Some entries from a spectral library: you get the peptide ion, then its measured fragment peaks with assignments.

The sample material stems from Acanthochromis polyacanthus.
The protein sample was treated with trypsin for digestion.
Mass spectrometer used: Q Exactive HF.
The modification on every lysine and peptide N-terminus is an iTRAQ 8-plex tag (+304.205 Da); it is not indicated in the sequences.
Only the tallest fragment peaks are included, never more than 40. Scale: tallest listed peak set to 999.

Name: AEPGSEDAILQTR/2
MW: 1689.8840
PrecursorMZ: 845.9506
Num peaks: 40
139.086 147
141.091 90
141.103 143
143.100 296
145.110 304
147.108 261
149.116 152
158.093 101 y1-NH3+
160.088 193
161.110 162
162.095 109
163.098 207
165.117 118
166.102 148
175.119 668 y1+
201.183 732
203.183 152
205.190 195
219.193 426
223.201 127
246.156 189
274.187 220
305.209 267
376.246 871 b1+
389.250 408
404.279 144
477.295 283 a2+
504.281 86
505.289 999 b2+
517.310 85 y4+
701.430 490 y6+
816.461 86 y7+
990.469 100 b7+
1061.500 92 b8+
1186.606 990 y11+
1301.644 240
1315.645 206 y12+
1385.623 173
1386.685 598
1472.694 105
Match confidence: very strong

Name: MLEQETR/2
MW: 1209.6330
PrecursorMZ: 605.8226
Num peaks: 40
102.055 81 imm(E)
112.087 159 imm(R-NH3)
139.087 104
141.103 76
143.100 238
145.110 224
147.108 182
149.117 71
158.093 199 y1-NH3+
160.088 94
161.111 92
163.098 274
175.119 771 y1+
201.184 706
203.184 72
205.191 92
213.281 84
219.194 203
223.202 60
258.110 64
259.140 90 y2-NH3+
276.166 999 y2+
288.204 421
305.211 88 cleaved tag
436.252 479 b1+
533.269 256 y4+
549.332 178 b2+
662.315 73 y5+
678.377 215 b3+
775.388 293 y6+
889.431 62
906.435 840
907.452 312
925.471 292
935.479 72 b5+
992.458 67
1052.519 60
1062.517 91
1066.543 218
1070.547 175
Match confidence: very strong

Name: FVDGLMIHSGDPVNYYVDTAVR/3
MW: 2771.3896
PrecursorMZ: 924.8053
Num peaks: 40
104.053 129 imm(M)
110.072 999 imm(H)
136.076 67 imm(Y)
139.086 47
141.103 45
143.100 78
145.110 65
147.107 63
149.116 44
169.134 56
175.119 178 y1+
201.183 176
205.190 56
219.194 90
225.099 102 internal HS
251.149 54 internal IH
305.207 59
311.170 44 internal PVN
379.136 48
397.147 230 internal HSGD
424.284 64 a1+
446.273 344 y4+
452.279 216 b1+
510.230 52
551.346 102 b2+
561.299 57 y5+
660.369 55 y6+
666.375 180 b3+
723.396 126 b4+
738.876 48 b11++
808.486 58 a5+
823.436 110 y7+
836.481 313 b5+
967.520 393 b6+
986.494 84 y8+
1080.605 261 b7+
1100.540 127 y9+
1296.658 484 y11+
1468.713 81 y13+
1555.744 131 y14+
Match confidence: very strong